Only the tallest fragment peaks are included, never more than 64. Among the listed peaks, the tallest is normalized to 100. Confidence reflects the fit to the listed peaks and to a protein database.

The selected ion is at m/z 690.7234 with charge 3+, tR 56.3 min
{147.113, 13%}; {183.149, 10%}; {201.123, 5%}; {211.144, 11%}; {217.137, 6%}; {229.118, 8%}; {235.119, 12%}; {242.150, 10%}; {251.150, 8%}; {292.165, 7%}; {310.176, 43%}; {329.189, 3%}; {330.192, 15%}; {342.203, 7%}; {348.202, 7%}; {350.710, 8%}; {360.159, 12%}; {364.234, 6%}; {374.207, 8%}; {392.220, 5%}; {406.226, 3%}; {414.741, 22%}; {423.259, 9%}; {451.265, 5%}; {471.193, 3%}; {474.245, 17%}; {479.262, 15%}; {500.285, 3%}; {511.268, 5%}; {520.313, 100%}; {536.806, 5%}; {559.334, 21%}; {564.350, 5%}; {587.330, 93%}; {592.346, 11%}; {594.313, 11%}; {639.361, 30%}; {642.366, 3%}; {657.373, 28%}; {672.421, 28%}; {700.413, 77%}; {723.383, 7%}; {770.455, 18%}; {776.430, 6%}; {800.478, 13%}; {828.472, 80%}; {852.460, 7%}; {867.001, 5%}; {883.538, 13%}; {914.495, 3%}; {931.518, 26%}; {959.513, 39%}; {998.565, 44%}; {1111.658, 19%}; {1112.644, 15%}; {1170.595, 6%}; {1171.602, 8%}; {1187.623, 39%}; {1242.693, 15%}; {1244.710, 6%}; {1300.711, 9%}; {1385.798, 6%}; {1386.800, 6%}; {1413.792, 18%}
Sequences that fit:
1. RPYGLIQMLDLLHPIYK, probability 0.99
Elemental formula: C98H156N24O23S | Mass error: -0.6 ppm | Neutral mass: 2069.148 Da | Specificity: one end was not made by the enzyme | Residues the ladder does not order: R1-G4
Ion assignments:
147.113,y1
183.149,int PI-CO
201.123,int LD-CO
211.144,int PI
229.118,int LD
235.119,int HP
242.150,int IQ
251.150,int LH
292.165,y2-H2O
310.176,y2
329.189,y5++
342.203,int LDL
348.202,int LHP
350.710,b6++
360.159,int MLD
364.234,int LLH
374.207,int PIY
414.741,b7++
423.259,y3
474.245,b4
479.262,int DLLH
511.268,int HPIY
520.313,y4
536.806,b9++
559.334,a5
587.330,b5
594.313,b10++
657.373,y5
672.421,a6
700.413,b6
770.455,y6
800.478,a7
828.472,b7
883.538,y7
931.518,a8
959.513,b8
998.565,y8
1111.658,y9
1170.595,b10-NH3
1171.602,b10-NH3 isotope
1187.623,b10
1242.693,y10
1300.711,b11
1385.798,a12
1386.800,a12 isotope
1413.792,b12

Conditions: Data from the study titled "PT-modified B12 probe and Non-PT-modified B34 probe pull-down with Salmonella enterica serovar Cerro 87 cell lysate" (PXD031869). Organism: Salmonella enterica subsp. enterica serovar Cerro. Recorded for this sample: strain: Cerro 87; material: cell lysate pull-down; medium: LB; treatment: PT-modified DNA probe B12 pull-down. The digesting enzyme was trypsin. Mass spectrometer: Q Exactive.